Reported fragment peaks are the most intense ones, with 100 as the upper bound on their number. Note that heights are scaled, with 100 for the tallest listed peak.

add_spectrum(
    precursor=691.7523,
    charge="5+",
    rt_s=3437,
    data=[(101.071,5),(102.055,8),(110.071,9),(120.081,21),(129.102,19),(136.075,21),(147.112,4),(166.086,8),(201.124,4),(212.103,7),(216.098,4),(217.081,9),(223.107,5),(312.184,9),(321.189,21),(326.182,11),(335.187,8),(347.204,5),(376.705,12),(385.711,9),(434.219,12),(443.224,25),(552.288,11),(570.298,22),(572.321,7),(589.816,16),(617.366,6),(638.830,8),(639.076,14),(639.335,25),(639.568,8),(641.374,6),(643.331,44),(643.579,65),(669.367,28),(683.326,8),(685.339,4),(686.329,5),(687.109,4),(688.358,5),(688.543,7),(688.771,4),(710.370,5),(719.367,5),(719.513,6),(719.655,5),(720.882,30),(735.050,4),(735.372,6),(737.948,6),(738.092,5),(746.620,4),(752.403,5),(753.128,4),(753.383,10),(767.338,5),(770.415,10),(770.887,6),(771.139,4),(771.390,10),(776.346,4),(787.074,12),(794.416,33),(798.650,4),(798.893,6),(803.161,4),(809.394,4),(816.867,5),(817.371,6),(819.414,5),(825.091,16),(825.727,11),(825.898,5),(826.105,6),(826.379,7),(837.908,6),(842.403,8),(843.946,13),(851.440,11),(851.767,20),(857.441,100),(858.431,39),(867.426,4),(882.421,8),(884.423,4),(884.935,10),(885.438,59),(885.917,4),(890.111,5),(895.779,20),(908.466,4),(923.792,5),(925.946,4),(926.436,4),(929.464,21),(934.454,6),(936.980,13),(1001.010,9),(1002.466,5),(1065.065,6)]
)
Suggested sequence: TGRGPTVTDPNTEKQGEVFYVPRDENLGHLK
Reliability: 99%
Also possible: nothing close
Formula: C150H236N44O50 | Monoisotopic mass: 3453.7277 Da | Error: -0.7 ppm | Share of listed intensity explained: 57% | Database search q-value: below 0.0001 | Observed mass: 3453.725 Da | Order taken from the database: T1-T6, Y20-V21, P22-D24, E25-L30
Ions assigned: 101.071 -> immonium Q; 102.055 -> immonium E; 110.071 -> immonium H; 120.081 -> immonium F; 129.102 -> y(1)-H2O; 136.075 -> immonium Y; 147.112 -> y(1); 201.124 -> internal TV; 212.103 -> internal PN; 216.098 -> internal NT; 217.081 -> internal TD; 326.182 -> b(7)-H2O 2+; 335.187 -> b(7) 2+; 376.705 -> b(8)-H2O 2+; 385.711 -> b(8) 2+; 434.219 -> b(9)-H2O 2+; 443.224 -> b(9) 2+; 552.288 -> b(6)-H2O; 570.298 -> b(6); 589.816 -> y(10) 2+; 641.374 -> a(7); 669.367 -> b(7); 688.358 -> prec-NH3 5+; 710.370 -> y(18) 3+; 720.882 -> y(12) 2+; 752.403 -> b(8)-H2O; 753.383 -> y(19) 3+; 770.415 -> b(8); 787.074 -> y(20) 3+; 794.416 -> y(13) 2+; 825.091 -> y(21) 3+; 843.946 -> y(14) 2+; 857.441 -> y(22) 3+; 867.426 -> b(9)-H2O; 882.421 -> b(24) 3+; 884.935 -> b(17) 2+; 885.438 -> b(9); 895.779 -> y(23) 3+; 908.466 -> y(15) 2+; 925.946 -> b(18)-NH3 2+; 929.464 -> y(24) 3+; 934.454 -> b(18) 2+; 936.980 -> y(16) 2+; 1001.010 -> y(17) 2+; 1065.065 -> y(18) 2+

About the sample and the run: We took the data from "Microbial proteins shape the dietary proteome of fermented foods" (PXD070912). The sample: material: tempeh; extract: SDS lysate, S-Trap tryptic peptides. Proteins were cut into peptides with trypsin. Instrument used: Orbitrap Exploris 480. Fragmentation used: HCD.